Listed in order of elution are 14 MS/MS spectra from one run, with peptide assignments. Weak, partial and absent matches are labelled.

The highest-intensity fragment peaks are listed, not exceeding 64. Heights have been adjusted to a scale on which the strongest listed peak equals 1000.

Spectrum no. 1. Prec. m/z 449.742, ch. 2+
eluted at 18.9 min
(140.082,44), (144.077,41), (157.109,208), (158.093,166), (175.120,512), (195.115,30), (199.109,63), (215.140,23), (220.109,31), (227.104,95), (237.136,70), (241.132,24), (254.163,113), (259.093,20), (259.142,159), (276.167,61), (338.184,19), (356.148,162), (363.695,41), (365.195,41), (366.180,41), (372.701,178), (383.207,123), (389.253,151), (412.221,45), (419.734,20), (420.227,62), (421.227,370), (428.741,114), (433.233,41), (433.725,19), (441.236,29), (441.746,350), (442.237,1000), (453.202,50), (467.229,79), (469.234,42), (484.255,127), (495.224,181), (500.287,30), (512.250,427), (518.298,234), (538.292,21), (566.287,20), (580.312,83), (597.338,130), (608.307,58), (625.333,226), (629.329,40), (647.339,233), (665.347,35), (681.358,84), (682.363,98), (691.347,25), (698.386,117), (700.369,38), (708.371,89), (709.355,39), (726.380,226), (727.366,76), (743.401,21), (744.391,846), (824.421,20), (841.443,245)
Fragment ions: none
Best hit: no reliable match

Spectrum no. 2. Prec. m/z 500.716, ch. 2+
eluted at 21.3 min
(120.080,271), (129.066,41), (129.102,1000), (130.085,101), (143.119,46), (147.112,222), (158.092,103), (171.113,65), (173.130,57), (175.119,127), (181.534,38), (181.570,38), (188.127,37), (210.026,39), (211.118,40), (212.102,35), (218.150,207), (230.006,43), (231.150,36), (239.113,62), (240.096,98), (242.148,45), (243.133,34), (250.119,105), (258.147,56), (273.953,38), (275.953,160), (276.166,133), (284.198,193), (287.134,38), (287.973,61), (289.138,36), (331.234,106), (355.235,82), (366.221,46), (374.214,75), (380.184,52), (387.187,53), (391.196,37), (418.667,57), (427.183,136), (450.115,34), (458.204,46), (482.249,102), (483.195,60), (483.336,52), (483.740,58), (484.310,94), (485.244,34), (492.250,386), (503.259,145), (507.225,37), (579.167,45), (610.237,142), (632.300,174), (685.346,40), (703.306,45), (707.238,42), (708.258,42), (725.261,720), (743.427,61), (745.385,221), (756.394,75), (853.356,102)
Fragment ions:
147.112,y1 +K
507.225,y4 +CQE
610.237,y5 +C
853.356,y7 +KD
427.183,y7^2+
276.166,b2 +FK
391.196,b3 +D
725.261,b6 +CCQ
129.102,y1-H2O
130.085,y1-NH3
258.147,y2-H2O
387.187,y3-NH3
707.238,y6-H2O
418.667,y7-NH3^2+
708.258,b6-NH3
450.115,internal DCCQ
120.080,imm(F)
Best hit: FKDCCQEK, 99%

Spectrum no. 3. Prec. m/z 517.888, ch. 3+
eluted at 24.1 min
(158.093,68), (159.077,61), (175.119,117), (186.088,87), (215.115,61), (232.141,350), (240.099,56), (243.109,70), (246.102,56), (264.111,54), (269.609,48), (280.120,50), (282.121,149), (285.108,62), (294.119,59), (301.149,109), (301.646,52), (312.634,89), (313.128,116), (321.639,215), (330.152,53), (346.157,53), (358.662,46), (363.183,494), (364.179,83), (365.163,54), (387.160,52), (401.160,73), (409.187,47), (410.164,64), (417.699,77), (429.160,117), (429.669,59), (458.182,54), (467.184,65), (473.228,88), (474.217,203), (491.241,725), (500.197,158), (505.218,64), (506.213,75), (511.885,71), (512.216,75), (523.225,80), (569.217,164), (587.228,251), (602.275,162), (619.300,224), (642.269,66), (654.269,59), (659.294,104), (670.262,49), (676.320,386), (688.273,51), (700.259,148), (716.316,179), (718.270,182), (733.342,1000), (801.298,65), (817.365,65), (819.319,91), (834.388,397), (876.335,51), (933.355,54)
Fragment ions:
491.241,y4
619.300,y5 +Q
676.320,y6 +G
243.109,b2 +QN
876.335,b7
933.355,b8 +G
473.228,y4-H2O
474.217,y4-NH3
602.275,y5-NH3
301.149,y5-H2O^2+
659.294,y6-NH3
330.152,y6-NH3^2+
215.115,a2
511.885,p-H2O^3+
512.216,p-NH3^3+
Best hit: QNLEEDM(+15.99)GQSEQK, 35% or anything else, 65%

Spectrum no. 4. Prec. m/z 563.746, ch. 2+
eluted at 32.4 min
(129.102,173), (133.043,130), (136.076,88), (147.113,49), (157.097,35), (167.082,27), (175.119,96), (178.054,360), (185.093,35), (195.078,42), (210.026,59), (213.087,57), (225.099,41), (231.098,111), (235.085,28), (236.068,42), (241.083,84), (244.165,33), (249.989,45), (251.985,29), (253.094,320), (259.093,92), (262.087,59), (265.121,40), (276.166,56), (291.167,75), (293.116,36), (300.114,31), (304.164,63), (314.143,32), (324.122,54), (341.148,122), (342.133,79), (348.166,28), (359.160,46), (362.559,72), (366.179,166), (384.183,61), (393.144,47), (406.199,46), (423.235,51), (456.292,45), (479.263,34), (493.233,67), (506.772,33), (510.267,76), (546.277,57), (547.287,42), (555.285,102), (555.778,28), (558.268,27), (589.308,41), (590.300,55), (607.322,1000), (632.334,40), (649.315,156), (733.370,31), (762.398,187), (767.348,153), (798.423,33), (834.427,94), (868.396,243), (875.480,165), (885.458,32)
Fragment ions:
175.119,y1 +R
276.166,y2 +T
423.235,y3 +F
510.267,y4 +S
607.322,y5 +P
304.164,y5^2+
767.348,y6 +C(+57.02)
384.183,y6^2+
868.396,y7 +T
259.093,b2 +EE
493.233,y4-NH3
589.308,y5-H2O
590.300,y5-NH3
241.083,b2-H2O
342.133,b3-H2O
231.098,a2
133.043,imm(C(cam))
Best hit: EETC(+57.02)PSFTR, 99%

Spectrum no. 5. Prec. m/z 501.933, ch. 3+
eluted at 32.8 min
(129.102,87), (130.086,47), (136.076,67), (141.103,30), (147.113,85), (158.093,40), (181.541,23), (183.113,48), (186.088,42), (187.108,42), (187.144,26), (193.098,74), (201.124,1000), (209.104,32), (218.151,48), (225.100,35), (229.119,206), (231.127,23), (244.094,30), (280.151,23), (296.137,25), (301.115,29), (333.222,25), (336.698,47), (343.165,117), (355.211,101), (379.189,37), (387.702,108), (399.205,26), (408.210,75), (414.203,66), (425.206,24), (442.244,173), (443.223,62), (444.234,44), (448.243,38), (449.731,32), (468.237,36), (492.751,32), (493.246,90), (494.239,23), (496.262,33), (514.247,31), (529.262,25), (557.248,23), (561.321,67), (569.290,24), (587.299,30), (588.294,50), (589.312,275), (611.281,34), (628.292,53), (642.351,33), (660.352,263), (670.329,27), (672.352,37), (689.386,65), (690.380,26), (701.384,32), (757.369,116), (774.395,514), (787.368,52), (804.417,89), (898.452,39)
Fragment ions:
147.113,y1 +K
333.222,y3 +SV
448.243,y4 +D
561.321,y5 +I
689.386,y6 +Q
804.417,y7 +N(+0.98)
642.351,y11^2+
587.299,b5
408.210,b7^2+ +LN(+0.98)
129.102,y1-H2O
130.086,y1-NH3
672.352,y6-NH3
787.368,y7-NH3
468.237,b4-H2O
569.290,b5-H2O
399.205,b7-H2O^2+
670.329,b12-H2O^2+
193.098,a2
496.262,p-NH3^3+
136.076,imm(Y)
Best hit: GYKHTLN(+0.98)QIDSVK, 98%

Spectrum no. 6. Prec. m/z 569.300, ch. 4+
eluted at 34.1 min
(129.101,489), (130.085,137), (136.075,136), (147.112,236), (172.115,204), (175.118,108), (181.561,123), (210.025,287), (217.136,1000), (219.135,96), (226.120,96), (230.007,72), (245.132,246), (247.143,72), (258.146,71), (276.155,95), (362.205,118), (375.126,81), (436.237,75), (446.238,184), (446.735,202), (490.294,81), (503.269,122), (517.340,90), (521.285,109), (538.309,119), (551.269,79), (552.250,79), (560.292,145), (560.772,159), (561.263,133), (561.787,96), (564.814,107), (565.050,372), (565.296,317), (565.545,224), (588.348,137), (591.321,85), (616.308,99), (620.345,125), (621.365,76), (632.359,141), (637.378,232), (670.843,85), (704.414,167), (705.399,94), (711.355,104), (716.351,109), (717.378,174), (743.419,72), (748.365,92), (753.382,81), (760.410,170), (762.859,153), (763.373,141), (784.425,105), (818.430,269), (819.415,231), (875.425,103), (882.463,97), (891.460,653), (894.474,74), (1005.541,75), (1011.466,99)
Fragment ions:
147.112,y1 +K
362.205,y3 +NT
490.294,y4 +K
436.237,y11^3+
711.355,y12^2+ +D
762.859,y13^2+ +C
819.415,y14^2+ +I
538.309,b5
637.378,b6 +V
670.843,b12^2+
129.101,y1-H2O
130.085,y1-NH3
521.285,b5-NH3
620.345,b6-NH3
565.050,p-NH3^4+
565.296,p-NH3^4+ 13C
565.545,p-NH3^4+ 13C2
Best hit: QGRPVVICDKEDTETIKNTK, 90%

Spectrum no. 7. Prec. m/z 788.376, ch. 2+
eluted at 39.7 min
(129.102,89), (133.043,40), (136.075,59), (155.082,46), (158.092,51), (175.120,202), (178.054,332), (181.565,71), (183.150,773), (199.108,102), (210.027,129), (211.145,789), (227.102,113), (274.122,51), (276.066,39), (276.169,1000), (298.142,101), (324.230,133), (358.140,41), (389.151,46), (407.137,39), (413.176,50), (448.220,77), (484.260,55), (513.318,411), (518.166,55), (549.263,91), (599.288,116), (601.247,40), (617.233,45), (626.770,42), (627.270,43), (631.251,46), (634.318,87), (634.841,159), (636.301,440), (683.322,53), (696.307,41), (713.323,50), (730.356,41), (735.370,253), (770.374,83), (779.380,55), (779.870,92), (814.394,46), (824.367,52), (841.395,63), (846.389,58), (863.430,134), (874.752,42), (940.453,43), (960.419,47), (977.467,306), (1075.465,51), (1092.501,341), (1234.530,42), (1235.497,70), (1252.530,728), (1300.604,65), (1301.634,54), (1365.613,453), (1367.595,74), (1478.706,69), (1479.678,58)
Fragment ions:
175.120,y1 +R
276.169,y2 +T
448.220,y4 +GD
549.263,y5 +T
636.301,y6 +S
735.370,y7 +V
863.430,y8 +Q
977.467,y9 +N
1092.501,y10 +D
1252.530,y11 +C(+57.02)
626.770,y11^2+
1365.613,y12 +I
683.322,y12^2+
1478.706,y13 +L
211.145,b2 +PL
324.230,b3 +I
484.260,b4 +C(+57.02)
599.288,b5 +D
713.323,b6 +N
841.395,b7 +Q
940.453,b8 +V
1300.604,b12
158.092,y1-NH3
846.389,y8-NH3
1075.465,y10-NH3
1234.530,y11-H2O
1235.497,y11-NH3
696.307,b6-NH3
824.367,b7-NH3
183.150,a2
779.380,p-H2O^2+
779.870,p-NH3^2+
274.122,internal IC(+57.02)
276.066,internal C(+57.02)D
358.140,internal DNQ
389.151,internal IC(+57.02)D
518.166,internal C(+57.02)DNQ
133.043,imm(C(cam))
627.270,y11^2+ 13C
Best hit: PLIC(+57.02)DNQVSTGDTR, 99%

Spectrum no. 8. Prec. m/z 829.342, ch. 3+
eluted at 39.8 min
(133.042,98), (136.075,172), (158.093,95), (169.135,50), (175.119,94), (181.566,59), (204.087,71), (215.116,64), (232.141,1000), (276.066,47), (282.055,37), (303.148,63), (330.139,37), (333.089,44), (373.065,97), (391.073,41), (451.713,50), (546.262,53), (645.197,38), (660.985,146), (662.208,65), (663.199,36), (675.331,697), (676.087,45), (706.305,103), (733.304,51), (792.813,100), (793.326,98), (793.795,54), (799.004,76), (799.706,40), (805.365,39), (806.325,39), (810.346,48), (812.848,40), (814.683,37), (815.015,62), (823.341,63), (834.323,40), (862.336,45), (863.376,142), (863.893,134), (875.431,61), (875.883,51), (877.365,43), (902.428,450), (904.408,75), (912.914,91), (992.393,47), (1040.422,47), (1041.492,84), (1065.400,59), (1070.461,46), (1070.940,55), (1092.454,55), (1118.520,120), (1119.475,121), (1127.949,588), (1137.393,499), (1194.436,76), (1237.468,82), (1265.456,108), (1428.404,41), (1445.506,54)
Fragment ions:
175.119,y1 +R
232.141,y2 +G
546.262,y5 +AQD
706.305,y6 +C(+57.02)
805.365,y7 +V
902.428,y8 +P
451.713,y8^2+
675.331,y12^2+
812.848,y14^2+ +C(+57.02)D
863.376,y15^2+ +T
912.914,y16^2+ +V
391.073,b3 +C(+39.99)SC(+57.02)
662.208,b5 +DR
862.336,b7 +VT
1137.393,b9 +C(+57.02)D
1265.456,b11 +GA
792.813,b13^2+ +YR
1127.949,b19^2+
158.093,y1-NH3
215.116,y2-NH3
330.139,y3-NH3
1041.492,y9-NH3
904.408,y16-NH3^2+
1119.475,y19-H2O^2+
373.065,b3-H2O
834.323,a7
823.341,p-H2O^3+
276.066,internal C(+57.02)D
333.089,internal C(+57.02)DG
133.042,imm(C(cam))
136.075,imm(Y)
Best hit: C(+39.99)SC(+57.02)DRVTC(+57.02)DGAYRPVC(+57.02)AQDGR, 70% or anything else, 30%

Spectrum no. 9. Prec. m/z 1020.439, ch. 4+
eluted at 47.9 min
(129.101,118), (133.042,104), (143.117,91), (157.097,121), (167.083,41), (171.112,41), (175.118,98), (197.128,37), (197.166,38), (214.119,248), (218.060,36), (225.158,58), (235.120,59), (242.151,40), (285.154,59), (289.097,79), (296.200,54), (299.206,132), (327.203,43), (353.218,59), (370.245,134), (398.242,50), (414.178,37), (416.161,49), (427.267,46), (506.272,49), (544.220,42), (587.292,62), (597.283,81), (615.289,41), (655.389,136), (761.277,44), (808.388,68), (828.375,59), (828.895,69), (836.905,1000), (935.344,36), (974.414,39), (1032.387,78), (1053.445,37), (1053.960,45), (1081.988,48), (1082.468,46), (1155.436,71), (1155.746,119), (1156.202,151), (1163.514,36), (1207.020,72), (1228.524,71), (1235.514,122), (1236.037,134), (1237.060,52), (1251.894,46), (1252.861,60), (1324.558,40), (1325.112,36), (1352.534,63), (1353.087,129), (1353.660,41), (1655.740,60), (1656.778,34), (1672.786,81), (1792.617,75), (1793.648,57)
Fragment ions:
175.118,y1 +R
655.389,y7
1672.786,y16
836.905,y16^2+
974.414,y18^2+ +C(+57.02)D
1081.988,y21^2+ +GGT
1163.514,y22^2+ +Y
1207.020,y23^2+ +S
1235.514,y24^2+ +G
157.097,b2 +VG
398.242,b5 +LAG
828.375,y16-NH3^2+
129.101,a2
370.245,a5
214.119,internal GVG
242.151,internal GLA
289.097,internal AGC(+57.02)
327.203,internal VGGL
416.161,internal C(+57.02)PSA
544.220,internal PSAC(+57.02)Q
133.042,imm(C(cam))
Best hit: VGLAGC(+57.02)PSAC(+57.02)QC(+57.02)NPHGSYGGTC(+57.02)DPATGQC(+57.02)SC(+57.02)RPGVGGLR, 90%

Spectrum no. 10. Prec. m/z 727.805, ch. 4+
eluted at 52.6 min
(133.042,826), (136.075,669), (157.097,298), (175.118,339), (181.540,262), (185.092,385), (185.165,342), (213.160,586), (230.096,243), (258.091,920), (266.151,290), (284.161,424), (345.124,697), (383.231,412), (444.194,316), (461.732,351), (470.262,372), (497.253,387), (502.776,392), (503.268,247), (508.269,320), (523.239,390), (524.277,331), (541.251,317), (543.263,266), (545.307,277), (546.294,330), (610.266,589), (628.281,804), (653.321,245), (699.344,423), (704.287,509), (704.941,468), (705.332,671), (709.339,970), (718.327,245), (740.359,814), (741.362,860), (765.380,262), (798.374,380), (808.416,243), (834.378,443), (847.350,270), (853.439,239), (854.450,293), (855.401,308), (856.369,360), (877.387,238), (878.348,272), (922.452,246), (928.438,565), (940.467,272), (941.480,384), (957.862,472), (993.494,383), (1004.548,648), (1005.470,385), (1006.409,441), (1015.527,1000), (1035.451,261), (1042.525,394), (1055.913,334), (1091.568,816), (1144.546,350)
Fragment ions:
175.118,y1 +R
545.307,y4 +ELQ
705.332,y5 +C(+57.02)
834.378,y6 +E
1035.451,y8 +SN
957.862,y16^2+
1055.913,y18^2+ +PV
185.092,b2 +SP
345.124,b3 +C(+57.02)
628.281,b6 +PSV
798.374,b8 +VA
610.266,b6-H2O
709.339,b7-H2O
157.097,a2
266.151,internal PSV-H2O
284.161,internal PSV
383.231,internal PSVV
444.194,internal C(+57.02)PSV
133.042,imm(C(cam))
136.075,imm(Y)
Best hit: SPC(+57.02)PSVVAPVC(+57.02)GSDASTYSNEC(+57.02)ELQR and a calcium ion in place of two protons (+37.947 Da), position not fixed by the fragments, 40% or anything else, 60%

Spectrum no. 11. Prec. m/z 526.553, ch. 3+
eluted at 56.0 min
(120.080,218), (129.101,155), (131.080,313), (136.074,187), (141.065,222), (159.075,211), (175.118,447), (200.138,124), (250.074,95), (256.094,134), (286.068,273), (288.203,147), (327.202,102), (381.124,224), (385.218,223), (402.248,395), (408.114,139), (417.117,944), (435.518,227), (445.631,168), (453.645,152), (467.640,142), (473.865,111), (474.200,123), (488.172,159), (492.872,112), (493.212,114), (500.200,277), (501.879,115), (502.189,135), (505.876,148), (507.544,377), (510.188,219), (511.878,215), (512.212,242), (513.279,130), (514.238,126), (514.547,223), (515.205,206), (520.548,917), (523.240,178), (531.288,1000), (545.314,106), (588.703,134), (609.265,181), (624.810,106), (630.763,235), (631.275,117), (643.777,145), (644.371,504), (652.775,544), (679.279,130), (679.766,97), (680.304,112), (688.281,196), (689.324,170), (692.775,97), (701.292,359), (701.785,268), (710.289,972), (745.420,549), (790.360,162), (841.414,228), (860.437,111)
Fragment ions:
175.118,y1 +R
288.203,y2 +L
402.248,y3 +N
531.288,y4 +E
644.371,y5 +L
745.420,y6 +T
860.437,y7 +D
609.265,y10^2+ +GD(+37.95)F
652.775,y11^2+ +S
435.518,y11^3+
710.289,y12^2+ +D
507.544,y13^3+ +T
159.075,b2 +GT
385.218,y3-NH3
513.279,y4-H2O
643.777,y11-H2O^2+
701.292,y12-H2O^2+
701.785,y12-NH3^2+
141.065,b2-H2O
256.094,b3-H2O
131.080,a2
520.548,p-H2O^3+
120.080,imm(F)
Best hit: GTDSGDFDTLENLR with a calcium ion in place of two protons (+37.947 Da); the site is not settled, 90%

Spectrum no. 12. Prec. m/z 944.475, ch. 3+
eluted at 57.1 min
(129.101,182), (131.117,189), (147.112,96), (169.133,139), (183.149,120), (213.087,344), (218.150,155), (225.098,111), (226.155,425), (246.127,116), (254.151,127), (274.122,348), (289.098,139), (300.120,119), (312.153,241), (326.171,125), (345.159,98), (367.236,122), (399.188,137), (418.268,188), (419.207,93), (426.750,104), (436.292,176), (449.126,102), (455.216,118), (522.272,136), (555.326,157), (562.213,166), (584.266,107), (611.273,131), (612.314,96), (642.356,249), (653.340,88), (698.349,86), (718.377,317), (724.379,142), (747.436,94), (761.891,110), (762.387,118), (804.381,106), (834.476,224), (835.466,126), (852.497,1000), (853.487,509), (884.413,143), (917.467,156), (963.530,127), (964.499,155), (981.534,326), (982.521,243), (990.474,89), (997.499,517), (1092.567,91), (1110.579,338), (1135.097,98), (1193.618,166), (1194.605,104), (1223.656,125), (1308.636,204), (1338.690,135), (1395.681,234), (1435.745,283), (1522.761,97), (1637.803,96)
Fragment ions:
147.112,y1 +K
1308.636,y11
1395.681,y12 +S
698.349,y12^2+
762.387,y13^2+ +Q
1522.761,b13
129.101,y1-H2O
Best hit: EIEYVETVTSRQSEIQKFIADGC(+57.02)K selected as M+1, 25% or TMAITPRHYLDFINHYANLFHEK, 15% or anything else, 60%
Another sequence also explains some of the peaks.

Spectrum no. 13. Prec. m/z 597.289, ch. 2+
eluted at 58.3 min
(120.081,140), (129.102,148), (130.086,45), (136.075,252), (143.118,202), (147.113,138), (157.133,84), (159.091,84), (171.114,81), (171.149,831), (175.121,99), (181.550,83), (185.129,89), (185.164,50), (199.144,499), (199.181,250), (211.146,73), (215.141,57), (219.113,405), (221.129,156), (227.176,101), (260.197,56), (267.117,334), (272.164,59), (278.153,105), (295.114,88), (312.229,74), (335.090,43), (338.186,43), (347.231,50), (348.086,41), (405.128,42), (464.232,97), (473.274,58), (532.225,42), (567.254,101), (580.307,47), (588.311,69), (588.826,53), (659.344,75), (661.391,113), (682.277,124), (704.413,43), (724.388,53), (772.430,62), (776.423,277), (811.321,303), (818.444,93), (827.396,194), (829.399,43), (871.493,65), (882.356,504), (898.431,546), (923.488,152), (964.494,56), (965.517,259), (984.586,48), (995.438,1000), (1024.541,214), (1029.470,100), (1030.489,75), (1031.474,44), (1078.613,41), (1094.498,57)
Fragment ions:
147.113,y1 +K
278.153,y2 +M
464.232,y3 +W
682.277,y5 +DC
811.321,y6 +E
882.356,y7 +A
995.438,y8 +L
1094.498,y9 +V
199.144,b2 +VV
312.229,b3 +L
129.102,y1-H2O
130.086,y1-NH3
1029.470,b9-H2O
171.149,a2
157.133,internal LA-CO
185.129,internal LA
348.086,internal EDC
159.091,imm(W)
Best hit: VVLAEDCWMK, 99%

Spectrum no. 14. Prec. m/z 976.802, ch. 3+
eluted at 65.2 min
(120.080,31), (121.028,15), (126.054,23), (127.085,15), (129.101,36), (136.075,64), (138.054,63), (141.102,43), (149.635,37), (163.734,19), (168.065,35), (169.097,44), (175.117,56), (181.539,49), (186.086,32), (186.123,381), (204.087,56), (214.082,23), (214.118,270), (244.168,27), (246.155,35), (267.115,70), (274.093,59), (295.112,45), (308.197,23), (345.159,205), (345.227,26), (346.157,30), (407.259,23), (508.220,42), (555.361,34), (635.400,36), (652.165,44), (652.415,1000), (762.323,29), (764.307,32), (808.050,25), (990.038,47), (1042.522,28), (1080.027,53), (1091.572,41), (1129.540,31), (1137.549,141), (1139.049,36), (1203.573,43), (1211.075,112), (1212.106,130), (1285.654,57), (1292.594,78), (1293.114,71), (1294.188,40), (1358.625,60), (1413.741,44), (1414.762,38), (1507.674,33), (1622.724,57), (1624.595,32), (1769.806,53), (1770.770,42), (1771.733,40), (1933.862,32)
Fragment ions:
175.117,y1 +R
246.155,y2 +A
345.227,y3 +V
555.361,y5 +PI
652.415,y6 +P
1285.654,y11
1413.741,y12 +K
1080.027,y20^2+
1137.549,y21^2+ +N(+0.98)
1211.075,y22^2+ +F
214.118,b2 +NV
345.159,b3 +M
508.220,b4 +Y
1292.594,b23^2+
635.400,y6-NH3
1042.522,y19-H2O^2+
186.123,a2
267.115,internal MY-CO
295.112,internal MY
308.197,internal PPI
120.080,imm(F)
136.075,imm(Y)
Best hit: NVMYFN(+0.98)GNSDASTIKENQFDPPIVAR, 85% or anything else, 15%

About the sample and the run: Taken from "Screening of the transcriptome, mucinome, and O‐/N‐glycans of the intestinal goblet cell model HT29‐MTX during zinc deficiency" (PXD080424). Derived from Homo sapiens. Digestion of the proteins employed trypsin. Instrument: Orbitrap Eclipse, HCD.